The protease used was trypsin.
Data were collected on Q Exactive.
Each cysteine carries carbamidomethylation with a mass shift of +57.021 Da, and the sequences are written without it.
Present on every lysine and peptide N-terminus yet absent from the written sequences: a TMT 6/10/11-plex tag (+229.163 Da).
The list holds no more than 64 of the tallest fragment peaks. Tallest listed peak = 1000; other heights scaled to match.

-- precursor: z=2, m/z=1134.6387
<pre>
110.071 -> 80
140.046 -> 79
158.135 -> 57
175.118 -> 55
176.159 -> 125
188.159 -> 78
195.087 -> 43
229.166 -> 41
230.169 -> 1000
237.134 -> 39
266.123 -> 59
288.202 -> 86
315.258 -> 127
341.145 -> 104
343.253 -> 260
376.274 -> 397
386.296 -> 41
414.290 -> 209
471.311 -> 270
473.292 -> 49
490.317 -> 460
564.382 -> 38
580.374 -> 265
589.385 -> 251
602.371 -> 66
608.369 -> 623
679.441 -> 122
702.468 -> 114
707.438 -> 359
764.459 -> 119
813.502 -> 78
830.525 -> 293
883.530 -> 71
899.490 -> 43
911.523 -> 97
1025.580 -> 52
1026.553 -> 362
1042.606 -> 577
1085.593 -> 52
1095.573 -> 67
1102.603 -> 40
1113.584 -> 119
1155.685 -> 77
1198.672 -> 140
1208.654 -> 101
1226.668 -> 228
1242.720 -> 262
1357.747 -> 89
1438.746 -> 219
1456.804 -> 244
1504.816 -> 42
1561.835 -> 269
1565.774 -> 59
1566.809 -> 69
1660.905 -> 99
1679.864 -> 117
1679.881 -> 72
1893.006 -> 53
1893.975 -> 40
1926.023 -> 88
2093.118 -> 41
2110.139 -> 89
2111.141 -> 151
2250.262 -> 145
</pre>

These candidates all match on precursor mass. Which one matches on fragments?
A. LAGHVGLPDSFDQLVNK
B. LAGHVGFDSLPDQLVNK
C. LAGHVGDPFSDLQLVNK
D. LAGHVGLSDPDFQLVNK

Selected: B, LAGHVGFDSLPDQLVNK. The b and y ions that match come to 20 for A, 28 for B, 20 for C and 20 for D.

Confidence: high, 99%
Peak annotations: whole tag (230.169), b4 (608.369), y7 (1042.606), y2 (490.317), y1 (376.274), b8 (1026.553), b5 (707.438), y5 (830.525), b3 (471.311), y12 (1561.835), a4 (580.374), y9 (1242.720), b1 (343.253), y3 (589.385), b10 (1226.668), b12 (1438.746), b2 (414.290), a10 (1198.672), a1 (315.258), a5 (679.441), b9 (1113.584), b6 (764.459), y4 (702.468), PDQ internal (341.145), b10-H2O (1208.654), y13 (1660.905), b7 (911.523), y10 (1357.747), y16 (1926.023), imm(H) (110.071), y5-NH3 (813.502), y8 (1155.685), b14 (1679.881), a7 (883.530), b13 (1566.809), b9-H2O (1095.573), AGH internal (266.123), b16 (1893.006), a9 (1085.593), y7-NH3 (1025.580), y2-NH3 (473.292), GH internal (195.087), y14²⁺ (899.490), y11 (1504.816), a2 (386.296), HV internal (237.134)